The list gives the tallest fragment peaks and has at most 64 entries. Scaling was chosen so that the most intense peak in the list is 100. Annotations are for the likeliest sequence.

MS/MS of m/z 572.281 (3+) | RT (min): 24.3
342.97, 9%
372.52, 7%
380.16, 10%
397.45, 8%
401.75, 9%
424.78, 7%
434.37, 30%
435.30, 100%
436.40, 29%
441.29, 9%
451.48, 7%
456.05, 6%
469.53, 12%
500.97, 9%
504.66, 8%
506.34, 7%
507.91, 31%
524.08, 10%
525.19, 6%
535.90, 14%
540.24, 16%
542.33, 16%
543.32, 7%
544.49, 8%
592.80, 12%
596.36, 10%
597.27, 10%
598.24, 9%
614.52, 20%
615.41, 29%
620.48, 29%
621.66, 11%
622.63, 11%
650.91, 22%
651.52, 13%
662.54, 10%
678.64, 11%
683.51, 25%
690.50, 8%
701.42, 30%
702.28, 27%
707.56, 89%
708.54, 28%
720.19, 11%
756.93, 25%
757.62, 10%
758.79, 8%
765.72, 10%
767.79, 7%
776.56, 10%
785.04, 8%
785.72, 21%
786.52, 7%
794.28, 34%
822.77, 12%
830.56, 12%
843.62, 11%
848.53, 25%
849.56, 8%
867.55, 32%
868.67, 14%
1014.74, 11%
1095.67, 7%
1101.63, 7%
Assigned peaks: {"435.30": "y3 +PYR", "620.48": "y4 +K[Carbamidomethyl]", "707.56": "y5 +S", "867.55": "y6 +C[Carbamidomethyl]", "1014.74": "y7 +F", "507.91": "y7++", "1101.63": "y8 +S", "615.41": "y10++ +GA", "650.91": "y11++ +A", "765.72": "y13++ +QT", "794.28": "y14++ +G", "614.52": "b7", "848.53": "b9 +SF", "424.78": "b9++", "1095.67": "b11 +C[Carbamidomethyl]S", "690.50": "y5-NH3", "683.51": "b8-H2O", "830.56": "b9-H2O", "434.37": "y11+++ or y6++", "701.42": "y12++ or b8", "436.40": "y3 13C", "621.66": "y4 13C", "708.54": "y5 13C", "868.67": "y6 13C"}
Peptide: KGQTAGASFC[Carbamidomethyl]SK[Carbamidomethyl]PYR
How sure: 90%
Modified residues: carbamidomethylation on C10 and carbamidomethylation on K12
Explained intensity: 60%
Backbone bonds with an ion: 10 of 14
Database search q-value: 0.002
Source protein: Period circadian protein (per, P07663)
Protein positions: 446-460
Order not shown by the fragments: Q3-T4, G6-A7, P13-R15

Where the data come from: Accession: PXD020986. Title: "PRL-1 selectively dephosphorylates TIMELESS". The material is from Drosophila melanogaster. S2 cells transfected with kinases, tagged TIM/PER and PRL-1 or PRL-1 dsRNA; copper induction, MG132 and cycloheximide; immunoprecipitation, SDS-PAGE band excision, in-gel digestion; LTQ Orbitrap Elite phosphosite identification (Proteome Discoverer msf results). Protease: trypsin. The mass spectrometer used was LTQ Orbitrap Elite, with CID as the fragmentation method. Low-resolution MS/MS; allow 0.5 m/z on fragment masses.